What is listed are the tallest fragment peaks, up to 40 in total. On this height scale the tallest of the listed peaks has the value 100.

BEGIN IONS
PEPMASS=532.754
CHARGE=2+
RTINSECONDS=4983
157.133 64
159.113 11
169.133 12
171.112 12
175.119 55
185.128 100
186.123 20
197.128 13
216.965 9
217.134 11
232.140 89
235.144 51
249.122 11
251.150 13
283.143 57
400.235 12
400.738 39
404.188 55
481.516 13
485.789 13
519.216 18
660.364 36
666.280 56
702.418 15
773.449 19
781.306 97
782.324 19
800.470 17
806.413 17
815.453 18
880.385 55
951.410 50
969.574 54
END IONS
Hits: {"IAVDFDGDGR": "99%"}
Elemental formula: C45H69N13O17; Monoisotopic mass: 1063.4934 Da; Intensity explained: 58%; Bonds covered: 8 of 9; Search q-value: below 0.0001; Observed mass: 1063.493 Da; Residues whose order the peaks leave open: G7-D8
Peak assignments: 175.119 (y1), 232.140 (y2), 404.188 (y4), 519.216 (y5), 666.280 (y6), 781.306 (y7), 880.385 (y8), 951.410 (y9), 185.128 (b2), 157.133 (a2), 171.112 (int AV)

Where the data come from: The sample originates from Pseudomonas aeruginosa PAO1. The proteins underwent trypsin digestion. Source instrument: Q Exactive.